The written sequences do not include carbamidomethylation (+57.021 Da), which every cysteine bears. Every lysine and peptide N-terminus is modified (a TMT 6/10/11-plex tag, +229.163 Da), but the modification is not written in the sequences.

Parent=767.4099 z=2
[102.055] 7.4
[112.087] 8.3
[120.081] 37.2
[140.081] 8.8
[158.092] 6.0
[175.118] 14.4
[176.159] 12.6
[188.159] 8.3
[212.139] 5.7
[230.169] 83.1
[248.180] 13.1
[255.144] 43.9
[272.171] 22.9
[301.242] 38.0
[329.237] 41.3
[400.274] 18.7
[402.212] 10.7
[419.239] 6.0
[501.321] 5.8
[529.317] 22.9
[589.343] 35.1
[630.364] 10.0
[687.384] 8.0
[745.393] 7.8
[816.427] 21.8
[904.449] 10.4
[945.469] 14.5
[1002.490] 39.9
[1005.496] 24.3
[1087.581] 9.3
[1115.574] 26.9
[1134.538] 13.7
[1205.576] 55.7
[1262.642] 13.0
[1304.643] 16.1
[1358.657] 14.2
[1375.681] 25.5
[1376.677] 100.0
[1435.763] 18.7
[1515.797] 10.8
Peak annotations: immonium E (102.055), immonium R-17 (112.087), immonium F (120.081), y1-17 (158.092), y1 (175.118), whole tag (230.169), y2-17 (255.144), y2 (272.171), a1 (301.242), b1 (329.237), b2 (400.274), y3-17 (402.212), y3 (419.239), a3 (501.321), b3 (529.317), y5 (589.343), b4 (630.364), b5 (687.384), b6 (816.427), y8 (904.449), b7 (945.469), b8 (1002.490), y9 (1005.496), a9 (1087.581), b9 (1115.574), y10 (1134.538), y11 (1205.576), b10 (1262.642)
Candidate peptides: {"VAETGEEGLFPR": "very high"}
PTMs: only the fixed ones
Molecular formula: C65[13C]4H109N16[15N]O22
Calculated mass: 1532.8038 Da
Mass error: +1.0 ppm

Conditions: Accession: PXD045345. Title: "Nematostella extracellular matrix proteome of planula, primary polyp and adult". Origin (species): Nematostella vectensis. Sample conditions: material: decellularized mesoglea (extracellular matrix). The digest was prepared with trypsin. The instrument in this experiment was Q Exactive.